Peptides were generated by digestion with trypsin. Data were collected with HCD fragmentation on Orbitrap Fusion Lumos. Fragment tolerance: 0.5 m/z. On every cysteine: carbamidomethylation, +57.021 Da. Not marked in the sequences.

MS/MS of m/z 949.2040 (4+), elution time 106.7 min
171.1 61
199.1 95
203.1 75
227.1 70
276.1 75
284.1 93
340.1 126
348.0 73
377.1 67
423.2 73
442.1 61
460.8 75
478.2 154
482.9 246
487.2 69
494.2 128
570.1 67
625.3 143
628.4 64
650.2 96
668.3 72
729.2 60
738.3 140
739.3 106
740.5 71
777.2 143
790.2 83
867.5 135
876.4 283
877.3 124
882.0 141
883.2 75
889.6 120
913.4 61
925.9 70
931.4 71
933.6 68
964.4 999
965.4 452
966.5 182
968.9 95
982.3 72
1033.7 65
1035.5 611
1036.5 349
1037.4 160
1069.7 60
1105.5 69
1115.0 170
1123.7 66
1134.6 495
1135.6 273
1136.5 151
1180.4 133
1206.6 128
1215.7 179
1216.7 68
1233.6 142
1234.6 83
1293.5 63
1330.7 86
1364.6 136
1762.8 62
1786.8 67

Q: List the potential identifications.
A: DSYGASSPWCDYQLRPNFTIAMVVAPELFTTEK
How sure: 0.99

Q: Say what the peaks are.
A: 964.4 (y8); 1035.5 (y9); 1134.6 (y10); 965.4 (y8 13C); 1036.5 (y9 13C); 1135.6 (y10 13C); 482.9 (y8++); 1215.7 (b21++ or y11-H2O); 478.2 (y4); 625.3 (y5); 1233.6 (y11); 738.3 (y6); 1364.6 (y12); 867.5 (y7); 1180.4 (b20++); 494.2 (b5); 1206.6 (b21-H2O++); 650.2 (b7-H2O); 1330.7 (b23++); 1234.6 (y11 13C); 276.1 (y2); 203.1 (b2); 348.0 (b3-H2O); 423.2 (b4); 668.3 (b7); 933.6 (b16-H2O++); 377.1 (y3); 1786.8 (b15); 1123.7 (b19++)